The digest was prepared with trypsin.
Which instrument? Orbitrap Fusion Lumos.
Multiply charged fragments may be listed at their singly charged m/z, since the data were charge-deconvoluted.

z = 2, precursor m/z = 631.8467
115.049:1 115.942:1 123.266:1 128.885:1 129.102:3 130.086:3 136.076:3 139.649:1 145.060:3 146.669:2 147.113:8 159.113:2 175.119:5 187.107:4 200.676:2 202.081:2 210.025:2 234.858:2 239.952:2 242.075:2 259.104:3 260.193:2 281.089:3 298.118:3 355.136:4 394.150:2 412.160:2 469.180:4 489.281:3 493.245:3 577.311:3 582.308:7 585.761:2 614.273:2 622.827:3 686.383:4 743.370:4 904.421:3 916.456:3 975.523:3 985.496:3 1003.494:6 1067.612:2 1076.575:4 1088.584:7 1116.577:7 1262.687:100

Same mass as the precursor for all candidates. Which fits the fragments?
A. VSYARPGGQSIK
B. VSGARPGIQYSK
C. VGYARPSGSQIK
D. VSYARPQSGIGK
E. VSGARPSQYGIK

Answer: A

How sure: 0.99
Identified fragments: 129.10 y1-H2O | 130.09 y1-NH3 | 136.08 imm. Y | 147.11 y1 | 159.11 a2 | 187.11 b2 | 260.19 y2 | 493.25 b10-H2O++ | 577.31 b5 | 582.31 y11++ | 686.38 y7 | 916.46 b9 | 985.50 b10-H2O | 1003.49 b10 | 1076.58 y10 | 1088.58 a11 | 1116.58 b11 | 1262.69 p